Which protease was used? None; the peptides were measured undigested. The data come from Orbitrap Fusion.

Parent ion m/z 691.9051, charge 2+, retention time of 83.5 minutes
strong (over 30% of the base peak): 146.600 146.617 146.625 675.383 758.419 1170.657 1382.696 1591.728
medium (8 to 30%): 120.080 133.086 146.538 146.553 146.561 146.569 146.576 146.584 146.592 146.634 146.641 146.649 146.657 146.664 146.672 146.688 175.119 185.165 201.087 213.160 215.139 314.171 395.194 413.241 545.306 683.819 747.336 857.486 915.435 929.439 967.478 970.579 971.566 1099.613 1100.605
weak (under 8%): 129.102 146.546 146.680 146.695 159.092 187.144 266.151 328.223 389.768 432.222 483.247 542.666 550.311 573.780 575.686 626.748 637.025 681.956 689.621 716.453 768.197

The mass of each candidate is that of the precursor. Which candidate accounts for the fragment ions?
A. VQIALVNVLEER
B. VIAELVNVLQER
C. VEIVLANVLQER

B, namely VIAELVNVLQER. The b and y ion matches total 2 for A, 11 for B and 4 for C.

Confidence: 99%
Fragment matches:
  175.119 y1
  185.165 a2
  213.160 b2
  413.241 b4
  432.222 y3
  545.306 y4
  550.311 y9 2+
  758.419 y6
  857.486 y7
  970.579 y8
  1099.613 y9
  1170.657 y10